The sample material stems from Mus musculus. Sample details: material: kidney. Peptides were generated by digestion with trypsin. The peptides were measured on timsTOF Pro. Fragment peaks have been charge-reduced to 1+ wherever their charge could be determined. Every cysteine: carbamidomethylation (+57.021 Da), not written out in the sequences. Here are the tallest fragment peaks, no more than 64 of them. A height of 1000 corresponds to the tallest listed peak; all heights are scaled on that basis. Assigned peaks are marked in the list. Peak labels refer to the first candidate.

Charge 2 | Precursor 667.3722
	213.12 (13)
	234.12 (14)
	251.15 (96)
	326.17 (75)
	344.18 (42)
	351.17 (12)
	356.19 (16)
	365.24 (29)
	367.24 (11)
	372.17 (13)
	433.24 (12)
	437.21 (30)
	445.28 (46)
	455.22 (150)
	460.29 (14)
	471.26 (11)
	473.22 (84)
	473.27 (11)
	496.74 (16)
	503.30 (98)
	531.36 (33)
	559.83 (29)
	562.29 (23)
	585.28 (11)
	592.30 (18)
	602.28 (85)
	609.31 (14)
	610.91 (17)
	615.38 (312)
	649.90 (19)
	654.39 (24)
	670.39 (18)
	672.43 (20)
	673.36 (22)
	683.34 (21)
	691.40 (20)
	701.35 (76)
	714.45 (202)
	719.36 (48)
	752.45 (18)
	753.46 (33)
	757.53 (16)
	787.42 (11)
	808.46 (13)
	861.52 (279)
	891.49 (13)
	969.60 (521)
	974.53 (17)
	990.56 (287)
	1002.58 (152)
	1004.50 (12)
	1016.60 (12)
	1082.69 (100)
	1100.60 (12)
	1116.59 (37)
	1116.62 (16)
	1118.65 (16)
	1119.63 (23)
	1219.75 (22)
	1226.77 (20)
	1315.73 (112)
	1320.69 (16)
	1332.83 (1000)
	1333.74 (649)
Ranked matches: not identified